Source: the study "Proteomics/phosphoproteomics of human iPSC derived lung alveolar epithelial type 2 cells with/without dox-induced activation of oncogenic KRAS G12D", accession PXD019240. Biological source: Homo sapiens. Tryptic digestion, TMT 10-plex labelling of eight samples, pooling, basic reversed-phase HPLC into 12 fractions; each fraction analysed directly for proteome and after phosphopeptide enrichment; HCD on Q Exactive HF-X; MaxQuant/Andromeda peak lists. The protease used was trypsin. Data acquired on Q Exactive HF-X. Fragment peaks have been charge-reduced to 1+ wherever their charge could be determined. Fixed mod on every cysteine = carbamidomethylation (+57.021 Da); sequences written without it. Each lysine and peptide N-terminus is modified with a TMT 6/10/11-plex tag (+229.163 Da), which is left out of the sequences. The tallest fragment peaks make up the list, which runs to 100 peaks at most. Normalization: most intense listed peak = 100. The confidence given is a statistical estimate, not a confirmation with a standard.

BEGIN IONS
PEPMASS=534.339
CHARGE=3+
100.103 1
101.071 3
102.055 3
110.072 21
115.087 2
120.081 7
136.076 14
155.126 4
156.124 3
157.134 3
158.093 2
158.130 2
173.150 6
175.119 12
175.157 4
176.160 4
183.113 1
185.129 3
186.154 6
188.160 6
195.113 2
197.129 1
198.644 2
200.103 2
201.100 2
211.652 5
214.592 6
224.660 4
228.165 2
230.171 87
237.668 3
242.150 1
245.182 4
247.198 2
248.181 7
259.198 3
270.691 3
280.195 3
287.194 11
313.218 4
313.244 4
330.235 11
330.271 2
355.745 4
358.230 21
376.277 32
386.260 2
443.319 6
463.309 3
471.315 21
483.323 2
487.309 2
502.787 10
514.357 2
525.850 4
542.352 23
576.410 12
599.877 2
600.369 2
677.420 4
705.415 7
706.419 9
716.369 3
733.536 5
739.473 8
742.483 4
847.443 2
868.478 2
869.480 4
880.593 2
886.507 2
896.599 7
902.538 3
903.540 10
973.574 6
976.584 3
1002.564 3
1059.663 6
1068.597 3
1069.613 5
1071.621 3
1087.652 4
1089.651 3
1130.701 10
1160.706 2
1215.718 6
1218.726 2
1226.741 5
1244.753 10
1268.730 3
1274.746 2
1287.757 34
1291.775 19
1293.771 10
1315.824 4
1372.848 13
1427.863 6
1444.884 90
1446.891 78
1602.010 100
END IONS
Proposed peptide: GALAYYKK - firm
Modifications: only the fixed ones; Bond coverage: 7 of 7; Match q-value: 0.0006; Source protein: RNA polymerase-associated protein CTR9 homolog (CTR9, Q6PD62); Position in protein: 181-188; Taxon: Homo sapiens
Labelled peaks:
* 230.171 = tag ion
* 376.277 = y1
* 542.352 = b4
* 471.315 = b3
* 358.230 = b2
* 136.076 = immonium Y
* 287.194 = b1
* 330.235 = a2
* 1130.701 = y5
* 705.415 = b5
* 896.599 = y3
* 1059.663 = y4
* 443.319 = a3
* 733.536 = y2
* 677.420 = a5
* 259.198 = a1
* 868.478 = b6
* 514.357 = a4